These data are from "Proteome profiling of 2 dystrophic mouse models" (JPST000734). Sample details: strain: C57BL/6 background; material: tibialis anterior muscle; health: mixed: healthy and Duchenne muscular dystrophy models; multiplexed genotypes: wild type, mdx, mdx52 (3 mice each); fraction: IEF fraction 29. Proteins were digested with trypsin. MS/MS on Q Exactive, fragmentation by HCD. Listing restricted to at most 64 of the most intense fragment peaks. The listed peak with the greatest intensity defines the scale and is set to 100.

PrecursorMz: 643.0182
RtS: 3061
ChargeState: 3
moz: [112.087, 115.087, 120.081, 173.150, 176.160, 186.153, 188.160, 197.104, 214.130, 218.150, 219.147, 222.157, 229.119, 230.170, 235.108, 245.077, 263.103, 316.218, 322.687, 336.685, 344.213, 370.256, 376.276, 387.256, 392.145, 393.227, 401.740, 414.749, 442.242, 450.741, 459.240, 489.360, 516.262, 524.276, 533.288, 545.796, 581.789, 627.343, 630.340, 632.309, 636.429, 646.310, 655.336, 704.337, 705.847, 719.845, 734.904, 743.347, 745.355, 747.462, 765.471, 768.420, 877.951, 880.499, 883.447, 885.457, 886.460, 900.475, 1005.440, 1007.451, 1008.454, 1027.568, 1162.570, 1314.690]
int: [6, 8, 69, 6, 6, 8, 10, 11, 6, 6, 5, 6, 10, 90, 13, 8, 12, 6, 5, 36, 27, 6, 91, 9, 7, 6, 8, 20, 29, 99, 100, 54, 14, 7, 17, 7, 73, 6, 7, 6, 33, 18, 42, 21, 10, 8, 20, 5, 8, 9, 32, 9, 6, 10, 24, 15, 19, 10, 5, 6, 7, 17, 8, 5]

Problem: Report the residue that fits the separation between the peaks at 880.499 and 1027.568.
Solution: The step is 147.069; phenylalanine (F) has residue mass 147.068 and matches it.

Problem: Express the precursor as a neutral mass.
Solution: 1926.033 Da, the result of (m/z minus 1.00728) times 3.

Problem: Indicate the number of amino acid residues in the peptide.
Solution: 12 residues.

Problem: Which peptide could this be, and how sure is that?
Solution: (+229.16)-NDGRIDFDEFLK(+229.16) (prob. 99%)

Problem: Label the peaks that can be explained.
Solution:
| m/z | ion |
|---|---|
| 376.276 | y1 |
| 489.360 | y2 |
| 636.429 | y3 |
| 765.471 | y4 |
| 880.499 | y5 |
| 1027.568 | y6 |
| 734.904 | y10²⁺ |
| 344.213 | b1 |
| 459.240 | b2 |
| 516.262 | b3 |
| 336.685 | b4²⁺ |
| 393.227 | b5²⁺ |
| 900.475 | b6 |
| 450.741 | b6²⁺ |
| 524.276 | b7²⁺ |
| 1162.570 | b8 |
| 581.789 | b8²⁺ |
| 646.310 | b9²⁺ |
| 719.845 | b10²⁺ |
| 747.462 | y4-H2O |
| 655.336 | b4-NH3 |
| 768.420 | b5-NH3 |
| 883.447 | b6-NH3 |
| 316.218 | a1 |
| 214.130 | int GR |
| 229.119 | int ID |
| 235.108 | int DF-CO |
| 245.077 | int DE |
| 263.103 | int DF |
| 392.145 | int FDE |
| 442.242 | int DGRI |
| 112.087 | R-NH3 immonium |
| 120.081 | F immonium |
| 230.170 | intact tag |

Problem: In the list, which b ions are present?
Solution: b1, b2, b3, b4, b5, b6, b7, b8, b9 and b10.

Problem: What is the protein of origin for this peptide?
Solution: Troponin C, skeletal muscle (Tnnc2, P20801), residues 143 to 154.

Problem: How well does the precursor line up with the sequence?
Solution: Since the calculated m/z is 643.0157, the error works out to +3.9 ppm.

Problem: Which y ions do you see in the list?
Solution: y1, y2, y3, y4, y5, y6 and y10.